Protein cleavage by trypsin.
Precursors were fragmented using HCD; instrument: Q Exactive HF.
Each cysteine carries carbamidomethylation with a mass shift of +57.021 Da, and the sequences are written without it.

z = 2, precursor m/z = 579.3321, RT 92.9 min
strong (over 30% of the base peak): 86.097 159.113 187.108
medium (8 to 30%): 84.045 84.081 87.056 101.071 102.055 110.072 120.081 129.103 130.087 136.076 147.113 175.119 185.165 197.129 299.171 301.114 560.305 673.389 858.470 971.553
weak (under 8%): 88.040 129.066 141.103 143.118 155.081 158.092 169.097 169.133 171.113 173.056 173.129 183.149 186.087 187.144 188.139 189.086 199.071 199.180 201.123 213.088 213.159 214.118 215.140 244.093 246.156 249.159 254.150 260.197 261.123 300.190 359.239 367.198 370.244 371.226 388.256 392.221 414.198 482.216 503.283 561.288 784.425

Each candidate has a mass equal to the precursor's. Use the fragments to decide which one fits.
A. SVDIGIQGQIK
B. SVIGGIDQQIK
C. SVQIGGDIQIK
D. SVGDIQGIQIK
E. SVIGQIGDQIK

E, which is SVIGQIGDQIK. How many b and y ions match? 5 for A, 7 for B, 6 for C, 5 for D and 10 for E.

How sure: 0.99
Marked peaks: 84.045 -> immonium Q-NH3, 84.081 -> immonium K-NH3, 86.097 -> immonium L/I, 88.040 -> immonium D, 101.071 -> immonium Q, 129.103 -> y_1-H2O, 130.087 -> y_1-NH3, 143.118 -> internal IG-CO, 147.113 -> y_1, 158.092 -> internal GQ-CO, 159.113 -> a_2, 169.097 -> b_2-H2O, 171.113 -> internal IG, 173.056 -> internal GD, 185.165 -> internal VI-CO, 186.087 -> internal GQ, 187.108 -> b_2, 213.159 -> internal VI, 244.093 -> internal DQ, 260.197 -> y_2, 299.171 -> internal IGQ, 300.190 -> b_3, 301.114 -> internal GDQ, 370.244 -> y_3-H2O, 371.226 -> y_3-NH3, 388.256 -> y_3, 392.221 -> y_7-H2O++, 414.198 -> internal QIGD, 503.283 -> y_4, 560.305 -> y_5, 673.389 -> y_6, 784.425 -> y_7-NH3, 858.470 -> y_8, 971.553 -> y_9